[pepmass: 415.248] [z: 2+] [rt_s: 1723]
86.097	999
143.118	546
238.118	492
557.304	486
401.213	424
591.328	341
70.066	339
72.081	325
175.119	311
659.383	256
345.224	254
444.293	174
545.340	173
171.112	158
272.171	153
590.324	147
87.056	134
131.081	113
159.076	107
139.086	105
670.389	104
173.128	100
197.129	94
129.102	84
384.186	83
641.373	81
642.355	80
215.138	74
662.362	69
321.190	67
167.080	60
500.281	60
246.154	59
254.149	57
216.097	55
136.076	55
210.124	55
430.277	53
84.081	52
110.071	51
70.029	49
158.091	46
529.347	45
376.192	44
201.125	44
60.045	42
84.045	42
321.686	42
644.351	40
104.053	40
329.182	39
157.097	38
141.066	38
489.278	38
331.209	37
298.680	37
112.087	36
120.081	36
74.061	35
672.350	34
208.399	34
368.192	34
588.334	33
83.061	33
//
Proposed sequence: GLNTVVAR (99%)
Calculated monoisotopic mass: 828.4818 Da
Intensity explained: 48%
Bonds covered: 6 of 7
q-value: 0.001
Source protein: Condensation domain-containing protein involved in non-ribosomal peptide synthesis (RAM_31960, A0A9R0UBM4)
Position in protein: 57-64
Observed mass: 828.481 Da
Order not fixed by the main ion series: G1-L2
Peak identities: 72.08 (immonium V) | 74.06 (immonium T) | 86.10 (immonium L/I) | 87.06 (immonium N) | 112.09 (immonium R-NH3) | 143.12 (a2) | 158.09 (y1-NH3) | 171.11 (b2) | 173.13 (int(TV-CO)) | 175.12 (y1) | 201.13 (int(TV)) | 216.10 (int(NT)) | 246.15 (y2) | 321.19 (y6-H2O^2+) | 321.69 (y6-NH3^2+) | 345.22 (y3) | 368.19 (b4-H2O) | 444.29 (y4) | 545.34 (y5) | 641.37 (y6-H2O) | 642.36 (y6-NH3) | 659.38 (y6)
Apparently also in the isolation window: ASLGVPER/2 at m/z 414.73, with 159.08 (b2) | 329.18 (b4) | 401.21 (y3) | 500.28 (y4) | 557.30 (y5) | 670.39 (y6)

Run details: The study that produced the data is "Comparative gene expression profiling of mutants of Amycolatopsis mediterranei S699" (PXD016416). The sample was prepared from Amycolatopsis mediterranei S699. Recorded for this sample: material: cells. Protease used: trypsin. The spectra were recorded on Q Exactive.